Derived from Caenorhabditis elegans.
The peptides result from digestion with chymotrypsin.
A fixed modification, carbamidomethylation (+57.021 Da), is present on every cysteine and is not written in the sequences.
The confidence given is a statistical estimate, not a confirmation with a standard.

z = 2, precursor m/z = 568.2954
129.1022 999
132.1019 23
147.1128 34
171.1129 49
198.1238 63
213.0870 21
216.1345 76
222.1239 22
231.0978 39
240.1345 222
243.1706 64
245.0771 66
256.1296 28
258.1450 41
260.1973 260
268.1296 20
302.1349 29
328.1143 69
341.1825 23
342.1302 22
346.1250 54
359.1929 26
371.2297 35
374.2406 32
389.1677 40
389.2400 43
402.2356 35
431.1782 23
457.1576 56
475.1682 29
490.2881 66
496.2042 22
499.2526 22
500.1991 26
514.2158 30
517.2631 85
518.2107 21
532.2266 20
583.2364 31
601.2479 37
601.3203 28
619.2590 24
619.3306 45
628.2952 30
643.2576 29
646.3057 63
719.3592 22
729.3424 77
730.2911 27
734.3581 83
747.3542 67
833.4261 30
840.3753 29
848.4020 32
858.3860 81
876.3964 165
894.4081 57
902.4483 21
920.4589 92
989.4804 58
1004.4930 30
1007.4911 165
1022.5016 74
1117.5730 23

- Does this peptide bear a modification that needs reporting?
  None to report.

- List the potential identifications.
  KSSVDETEKL - 99%

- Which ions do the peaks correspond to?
  132.10 y1, 198.12 b2-H2O, 213.09 int ET-H2O, 216.13 b2, 231.10 int ET, 240.13 int EK-H2O, 243.17 y2-NH3, 245.08 int DE, 258.15 int EK, 260.20 y2, 302.13 int SVD, 328.11 int DET-H2O, 341.18 int TEK-H2O, 346.13 int DET, 359.19 int TEK, 371.23 y3-H2O, 374.24 a4, 389.17 int SSVD, 389.24 y3, 402.24 b4, 431.18 int SVDE, 475.17 int DETE, 490.29 y4, 499.25 b5-H2O, 517.26 b5, 601.32 y5-H2O, 619.33 y5, 628.30 b6-H2O, 646.31 b6, 719.36 a7, 729.34 b7-H2O, 734.36 y6, 747.35 b7, 833.43 y7, 848.40 a8, 858.39 b8-H2O, 876.40 b8, 902.45 y8-H2O, 920.46 y8, 989.48 y9-H2O, 1004.49 b9, 1007.49 y9